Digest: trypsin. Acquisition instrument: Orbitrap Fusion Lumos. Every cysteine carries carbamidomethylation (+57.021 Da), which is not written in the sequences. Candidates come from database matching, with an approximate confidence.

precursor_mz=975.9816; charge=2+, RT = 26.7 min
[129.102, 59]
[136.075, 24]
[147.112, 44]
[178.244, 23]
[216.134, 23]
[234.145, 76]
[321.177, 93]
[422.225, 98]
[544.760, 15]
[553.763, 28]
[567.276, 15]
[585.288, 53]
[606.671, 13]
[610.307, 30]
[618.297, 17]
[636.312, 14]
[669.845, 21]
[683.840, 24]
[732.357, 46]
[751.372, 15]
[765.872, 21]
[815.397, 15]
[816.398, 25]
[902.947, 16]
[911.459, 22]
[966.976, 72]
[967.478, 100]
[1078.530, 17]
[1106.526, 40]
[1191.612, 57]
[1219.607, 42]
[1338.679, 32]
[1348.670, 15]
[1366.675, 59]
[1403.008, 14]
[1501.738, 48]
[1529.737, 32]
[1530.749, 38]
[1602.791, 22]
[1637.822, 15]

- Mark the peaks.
  y_1 = 147.112, y_2 = 234.145, y_3 = 321.177, y_4 = 422.225, y_5 = 585.288, y_6 = 732.357, y_15++ = 911.459, b_7 = 815.397, b_9 = 1106.526, b_9++ = 553.763, b_10 = 1219.607, b_10++ = 610.307, b_11 = 1366.675, b_11++ = 683.840, b_12 = 1529.737, y_1-H2O = 129.102, y_2-H2O = 216.134, y_5-H2O = 567.276, y_15-NH3++ = 902.947, b_9-H2O++ = 544.760, b_11-H2O = 1348.670, a_9 = 1078.530, a_10 = 1191.612, a_11 = 1338.679, a_12 = 1501.738, p-H2O++ = 966.976, imm Y = 136.075, p-H2O++ 13C = 967.478, b_12 13C = 1530.749

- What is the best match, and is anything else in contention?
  {"EGKETNRYQIFYTSSK": "very strong"}

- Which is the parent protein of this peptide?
  DUF4595 domain-containing protein (CTI18_00550, A0A2G8I8W0), residues 180 to 195; number of other genes with the same peptide: 8.

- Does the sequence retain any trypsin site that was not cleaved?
  Missed cleavage count: 2; located after K3 and R7.

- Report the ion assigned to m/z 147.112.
  m/z: 147.112 | Ion: y_1 | Description: the last residue (K), charge 1+